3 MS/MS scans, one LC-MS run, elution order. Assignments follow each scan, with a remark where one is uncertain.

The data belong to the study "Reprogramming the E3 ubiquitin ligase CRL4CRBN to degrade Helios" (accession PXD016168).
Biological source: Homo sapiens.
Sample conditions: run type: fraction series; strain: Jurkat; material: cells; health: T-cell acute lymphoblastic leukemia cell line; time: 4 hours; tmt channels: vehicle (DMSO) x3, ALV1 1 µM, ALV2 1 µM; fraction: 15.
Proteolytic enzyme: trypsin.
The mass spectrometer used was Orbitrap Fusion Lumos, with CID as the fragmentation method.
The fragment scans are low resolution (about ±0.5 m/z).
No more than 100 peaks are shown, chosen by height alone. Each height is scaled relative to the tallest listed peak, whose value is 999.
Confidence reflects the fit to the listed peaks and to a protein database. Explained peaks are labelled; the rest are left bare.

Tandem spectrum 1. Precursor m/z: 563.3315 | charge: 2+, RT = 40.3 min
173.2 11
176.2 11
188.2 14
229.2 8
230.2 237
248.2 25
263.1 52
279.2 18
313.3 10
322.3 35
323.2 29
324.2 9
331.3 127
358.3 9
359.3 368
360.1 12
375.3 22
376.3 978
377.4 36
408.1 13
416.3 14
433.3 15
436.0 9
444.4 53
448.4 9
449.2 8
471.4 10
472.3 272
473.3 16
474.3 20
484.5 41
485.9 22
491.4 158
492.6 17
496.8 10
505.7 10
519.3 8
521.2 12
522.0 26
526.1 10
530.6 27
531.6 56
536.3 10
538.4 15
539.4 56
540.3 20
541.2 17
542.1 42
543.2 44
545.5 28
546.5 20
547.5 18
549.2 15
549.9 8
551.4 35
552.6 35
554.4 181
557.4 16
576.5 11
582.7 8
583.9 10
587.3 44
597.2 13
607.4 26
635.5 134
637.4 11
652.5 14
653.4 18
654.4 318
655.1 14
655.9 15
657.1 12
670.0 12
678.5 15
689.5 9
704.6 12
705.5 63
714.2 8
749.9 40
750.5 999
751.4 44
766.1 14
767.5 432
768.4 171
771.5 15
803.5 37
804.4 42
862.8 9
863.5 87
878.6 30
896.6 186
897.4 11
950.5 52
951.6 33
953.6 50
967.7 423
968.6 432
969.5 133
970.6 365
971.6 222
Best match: not identified

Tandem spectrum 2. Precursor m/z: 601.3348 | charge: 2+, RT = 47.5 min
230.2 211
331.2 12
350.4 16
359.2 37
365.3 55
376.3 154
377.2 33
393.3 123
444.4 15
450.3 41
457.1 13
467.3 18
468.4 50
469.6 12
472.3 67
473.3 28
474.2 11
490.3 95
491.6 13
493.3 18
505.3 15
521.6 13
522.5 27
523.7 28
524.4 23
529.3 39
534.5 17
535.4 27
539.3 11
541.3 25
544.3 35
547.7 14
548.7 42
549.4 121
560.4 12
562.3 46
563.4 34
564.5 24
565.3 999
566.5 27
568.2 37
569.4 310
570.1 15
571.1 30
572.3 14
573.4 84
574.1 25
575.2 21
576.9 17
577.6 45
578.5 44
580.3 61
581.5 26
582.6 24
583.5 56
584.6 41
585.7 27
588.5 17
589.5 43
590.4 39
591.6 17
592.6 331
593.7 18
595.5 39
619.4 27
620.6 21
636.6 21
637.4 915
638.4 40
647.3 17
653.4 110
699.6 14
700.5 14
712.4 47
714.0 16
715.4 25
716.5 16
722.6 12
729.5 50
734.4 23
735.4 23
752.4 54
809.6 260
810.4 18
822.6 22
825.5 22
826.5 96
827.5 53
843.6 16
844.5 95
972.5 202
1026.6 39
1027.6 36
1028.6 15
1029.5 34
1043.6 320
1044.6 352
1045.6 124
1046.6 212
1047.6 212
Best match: none found

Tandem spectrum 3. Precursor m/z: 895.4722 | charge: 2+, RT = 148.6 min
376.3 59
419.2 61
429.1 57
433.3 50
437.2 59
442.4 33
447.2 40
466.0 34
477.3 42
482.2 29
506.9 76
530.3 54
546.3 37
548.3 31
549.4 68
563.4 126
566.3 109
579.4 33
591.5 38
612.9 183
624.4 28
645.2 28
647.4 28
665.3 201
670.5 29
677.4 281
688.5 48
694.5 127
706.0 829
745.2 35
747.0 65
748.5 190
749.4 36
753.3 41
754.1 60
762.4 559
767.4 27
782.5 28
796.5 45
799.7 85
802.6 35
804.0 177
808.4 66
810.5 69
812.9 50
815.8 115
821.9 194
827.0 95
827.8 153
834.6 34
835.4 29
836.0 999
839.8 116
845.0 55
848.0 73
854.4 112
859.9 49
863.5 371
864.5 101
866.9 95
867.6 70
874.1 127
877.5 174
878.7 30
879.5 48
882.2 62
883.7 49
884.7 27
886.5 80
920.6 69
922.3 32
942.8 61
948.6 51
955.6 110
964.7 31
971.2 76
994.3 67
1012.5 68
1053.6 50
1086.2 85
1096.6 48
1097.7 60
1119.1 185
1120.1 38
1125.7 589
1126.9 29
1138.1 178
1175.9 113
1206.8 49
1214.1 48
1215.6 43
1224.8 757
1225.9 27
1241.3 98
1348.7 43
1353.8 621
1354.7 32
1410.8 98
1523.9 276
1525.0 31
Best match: not identified